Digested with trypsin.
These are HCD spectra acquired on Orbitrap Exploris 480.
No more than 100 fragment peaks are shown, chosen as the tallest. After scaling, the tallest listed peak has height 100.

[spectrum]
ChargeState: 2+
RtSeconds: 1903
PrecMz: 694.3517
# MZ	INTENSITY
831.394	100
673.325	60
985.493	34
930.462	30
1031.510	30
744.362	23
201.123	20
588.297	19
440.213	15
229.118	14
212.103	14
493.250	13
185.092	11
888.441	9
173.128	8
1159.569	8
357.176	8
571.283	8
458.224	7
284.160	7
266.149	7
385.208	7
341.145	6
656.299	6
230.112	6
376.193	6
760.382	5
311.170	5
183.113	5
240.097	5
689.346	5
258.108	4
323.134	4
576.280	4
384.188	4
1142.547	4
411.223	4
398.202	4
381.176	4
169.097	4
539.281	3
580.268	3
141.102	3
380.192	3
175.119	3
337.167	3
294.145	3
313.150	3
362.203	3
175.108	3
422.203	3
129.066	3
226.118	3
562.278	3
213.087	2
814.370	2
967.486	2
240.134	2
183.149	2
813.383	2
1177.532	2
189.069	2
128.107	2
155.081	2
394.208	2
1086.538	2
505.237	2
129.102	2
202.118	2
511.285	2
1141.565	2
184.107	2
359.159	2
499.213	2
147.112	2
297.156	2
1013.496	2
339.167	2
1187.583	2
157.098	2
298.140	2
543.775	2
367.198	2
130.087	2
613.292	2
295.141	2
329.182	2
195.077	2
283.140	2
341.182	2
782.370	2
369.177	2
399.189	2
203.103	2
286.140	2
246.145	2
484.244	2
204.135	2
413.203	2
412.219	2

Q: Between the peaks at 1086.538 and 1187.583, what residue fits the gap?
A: That is a gap of 101.045, so it matches threonine (T) (residue mass 101.048).

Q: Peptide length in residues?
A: 15 residues long.

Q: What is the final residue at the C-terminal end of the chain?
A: Lysine, K.

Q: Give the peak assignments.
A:
ion	m/z
y1	147.112
y2	204.135
y4	362.203
y6	588.297
y7	689.346
y8	760.382
y10	888.441
y11	985.493
y11^2	493.250
y12	1086.538
y12^2	543.775
y13	1187.583
b2	201.123
y1-H2O	129.102
y1-NH3	130.087
y11-H2O	967.486
y11-H2O^2	484.244
b2-H2O	183.113
b3-H2O	284.160
b4-H2O	385.208
b6-H2O	539.281
a2	173.128
PGA internal	226.118
PGAA internal	297.156
AATP internal	341.182
TTPG internal	357.176
PGAAT internal	398.202
ATPE internal	399.189

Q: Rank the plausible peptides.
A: VTTTPGAATPESAGK
Reliability: high

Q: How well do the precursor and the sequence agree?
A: The theoretical m/z is 694.3568, which gives an error of -7.4 ppm.

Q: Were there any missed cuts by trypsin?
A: It has none.

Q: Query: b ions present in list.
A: b2.